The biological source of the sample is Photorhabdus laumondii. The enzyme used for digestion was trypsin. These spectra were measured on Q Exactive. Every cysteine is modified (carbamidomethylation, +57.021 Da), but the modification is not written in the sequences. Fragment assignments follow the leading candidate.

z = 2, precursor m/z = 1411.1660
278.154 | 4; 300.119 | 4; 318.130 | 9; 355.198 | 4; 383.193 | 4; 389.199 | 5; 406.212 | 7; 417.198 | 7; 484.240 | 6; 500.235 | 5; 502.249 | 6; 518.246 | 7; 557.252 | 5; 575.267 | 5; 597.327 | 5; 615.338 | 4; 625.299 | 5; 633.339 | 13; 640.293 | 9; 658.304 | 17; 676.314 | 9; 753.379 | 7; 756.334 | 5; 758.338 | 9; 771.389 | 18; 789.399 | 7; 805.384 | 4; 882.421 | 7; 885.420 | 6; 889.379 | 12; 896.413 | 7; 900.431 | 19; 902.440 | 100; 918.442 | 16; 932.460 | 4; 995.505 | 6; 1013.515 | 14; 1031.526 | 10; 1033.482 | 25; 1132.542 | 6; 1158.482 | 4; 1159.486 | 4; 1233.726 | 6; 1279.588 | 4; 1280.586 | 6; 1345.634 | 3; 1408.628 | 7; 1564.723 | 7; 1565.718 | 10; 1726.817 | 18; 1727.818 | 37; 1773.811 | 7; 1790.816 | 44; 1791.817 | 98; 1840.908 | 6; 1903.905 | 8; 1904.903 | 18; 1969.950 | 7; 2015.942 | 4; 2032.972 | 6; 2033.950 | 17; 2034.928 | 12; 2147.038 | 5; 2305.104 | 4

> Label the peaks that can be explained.
| m/z | ion |
|---|---|
| 278.154 | y(2)+ +MK |
| 406.212 | y(3)+ +Q |
| 633.339 | y(5)+ +NI |
| 805.384 | y(7)+ +GD |
| 902.440 | y(8)+ +P |
| 1033.482 | y(9)+ +M |
| 1132.542 | y(10)+ +V |
| 1279.588 | y(11)+ +M(ox) |
| 1408.628 | y(12)+ +E |
| 1564.723 | y(14)+ +GV |
| 1790.816 | y(16)+ +PE |
| 1903.905 | y(17)+ +L |
| 318.130 | b(3)+ +TTD |
| 417.198 | b(4)+ +V |
| 518.246 | b(5)+ +T |
| 575.267 | b(6)+ +G |
| 676.314 | b(7)+ +T |
| 789.399 | b(8)+ +I |
| 918.442 | b(9)+ +E |
| 1031.526 | b(10)+ +L |
| 885.420 | y(8)-NH3+ |
| 1726.817 | y(16)-CH4SO+ |
| 300.119 | b(3)-H2O+ |
| 500.235 | b(5)-H2O+ |
| 557.252 | b(6)-H2O+ |
| 658.304 | b(7)-H2O+ |
| 771.389 | b(8)-H2O+ |
| 900.431 | b(9)-H2O+ |
| 1013.515 | b(10)-H2O+ |
| 389.199 | a(4)+ |
| 383.193 | internal PEGV |
| 625.299 | internal PGDNIQ |
| 1280.586 | y(11)+ isotope |
| 1565.718 | y(14)+ isotope |
| 1904.903 | y(17)+ isotope |

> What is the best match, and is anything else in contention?
TTDVTGTIELPEGVEM(ox)VMPGDNIQMK
Conf.: near certain, 99%
Competing matches: none close